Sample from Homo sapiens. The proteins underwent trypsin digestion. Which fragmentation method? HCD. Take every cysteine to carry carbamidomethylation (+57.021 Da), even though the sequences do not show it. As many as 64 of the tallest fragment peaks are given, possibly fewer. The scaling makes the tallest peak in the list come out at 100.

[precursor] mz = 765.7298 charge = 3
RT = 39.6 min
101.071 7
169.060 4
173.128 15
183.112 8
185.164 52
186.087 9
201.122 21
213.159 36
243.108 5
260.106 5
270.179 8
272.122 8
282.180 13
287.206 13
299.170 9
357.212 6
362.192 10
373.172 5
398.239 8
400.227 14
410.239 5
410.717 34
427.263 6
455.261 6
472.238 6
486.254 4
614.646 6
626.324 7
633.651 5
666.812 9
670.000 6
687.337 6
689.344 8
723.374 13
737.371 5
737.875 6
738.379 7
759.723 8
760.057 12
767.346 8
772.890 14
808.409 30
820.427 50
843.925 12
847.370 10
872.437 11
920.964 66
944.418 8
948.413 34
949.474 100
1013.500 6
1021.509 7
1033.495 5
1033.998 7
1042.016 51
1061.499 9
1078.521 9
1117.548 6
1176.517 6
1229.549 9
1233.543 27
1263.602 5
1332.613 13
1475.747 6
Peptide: VLGQGPGAAAAREPAEPPPEAGPR
Confidence in the match: confident
Formula: C99H159N31O32
Intensity explained: 68%
Bonds covered: 15 of 23
Fragment ions:
imm(Q) 101.071
a2 185.164
int(GQ) 186.087
b2 213.159
int(GQG) 243.108
b3 270.179
int(LGQ) 299.170
y7²⁺ 362.192
b4 398.239
y4 400.227
y8²⁺ 410.717
a5 427.263
b5 455.261
y6 626.324
y7 723.374
y14²⁺ 737.371
y14²⁺ M+1 737.875
b16²⁺ 738.379
parent-H2O³⁺ 759.723
parent-NH3³⁺ 760.057
y15²⁺ 772.890
y16²⁺ 808.409
y8 820.427
y17²⁺ 843.925
y18²⁺ 872.437
y19²⁺ 920.964
y9 949.474
y21²⁺ 1013.500
y22-NH3²⁺ 1033.495
y22-NH3²⁺ M+1 1033.998
y22²⁺ 1042.016
y11 1117.548
b16 1475.747